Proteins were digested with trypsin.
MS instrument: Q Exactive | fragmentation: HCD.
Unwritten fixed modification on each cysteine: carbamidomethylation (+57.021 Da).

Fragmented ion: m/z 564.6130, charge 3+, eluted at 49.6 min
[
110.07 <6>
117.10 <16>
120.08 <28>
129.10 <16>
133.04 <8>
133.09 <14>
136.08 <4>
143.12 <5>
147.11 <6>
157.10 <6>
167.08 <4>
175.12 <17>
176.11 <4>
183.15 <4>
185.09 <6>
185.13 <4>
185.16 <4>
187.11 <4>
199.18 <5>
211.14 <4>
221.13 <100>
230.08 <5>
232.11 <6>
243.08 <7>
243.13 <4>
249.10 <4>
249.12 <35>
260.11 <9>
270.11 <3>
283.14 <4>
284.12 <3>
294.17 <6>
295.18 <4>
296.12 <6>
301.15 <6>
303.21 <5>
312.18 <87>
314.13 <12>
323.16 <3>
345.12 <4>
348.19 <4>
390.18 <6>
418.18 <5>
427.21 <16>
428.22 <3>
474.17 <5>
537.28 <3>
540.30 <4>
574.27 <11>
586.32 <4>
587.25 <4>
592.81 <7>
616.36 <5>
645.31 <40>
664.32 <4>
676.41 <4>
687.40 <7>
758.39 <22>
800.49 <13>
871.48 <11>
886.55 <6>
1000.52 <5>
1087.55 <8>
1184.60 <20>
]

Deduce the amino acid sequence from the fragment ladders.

The precursor ion (m/z 564.6130, charge 3+) has a neutral mass of 1690.817 Da.

The y ladder begins at 19.018 (water plus a proton) and is read from the C-terminus:
y1 175.12: +156.10 = R
y2 312.18: +137.06 = H
y4 574.27: +262.09 = possibly D + F, or M + M (order not shown)
y5 645.31: +71.04 = A
y6 758.39: +113.08 = L/I
y7 871.48: +113.09 = L/I
y8 1000.52: +129.04 = E
y9 1087.55: +87.03 = S
y10 1184.60: +97.05 = P
End of the y ladder to MH+: 507.22 = a gap of unknown composition

The b ions, taken from the N-terminus, build up from a proton (1.007):
b2 249.12: +248.11 = possibly F + T (order not shown)
b3 348.19: +99.07 = V

b 348.19 plus y 1184.60 differs from the neutral mass plus two protons by 160.04 = C(+57.02)

That gives [248.11 Da]VCPSELLA[262.09 Da]HR; these steps do not settle the rest. Any L could be I.

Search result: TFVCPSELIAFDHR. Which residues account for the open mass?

- TF: calculated 248.116, observed 248.11
- FD: calculated 262.095, observed 262.09
Calculated mass 1690.814 Da; observed 1690.817 Da.

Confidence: 0.99
Peak labels: 221.13 a(2), 312.18 y(2), 645.31 y(5), 249.12 b(2), 120.08 imm F, 758.39 y(6), 1184.60 y(10), 175.12 y(1), 427.21 PSEL internal, 314.13 PSE internal, 871.48 y(7), 574.27 y(4), 260.11 VC internal, 133.04 imm C(cam), 1087.55 y(9), 592.81 y(10)^2, 185.09 PS internal, 296.12 PSE-H2O internal, 110.07 imm H, 157.10 PS-CO internal, 232.11 VC-CO internal, 1000.52 y(8), 474.17 CPSE internal, 167.08 PS-H2O internal, 345.12 CPS internal, 348.19 b(3), 540.30 PSELI internal, 185.13 IA internal, 243.13 EL internal, 323.16 y(5)^2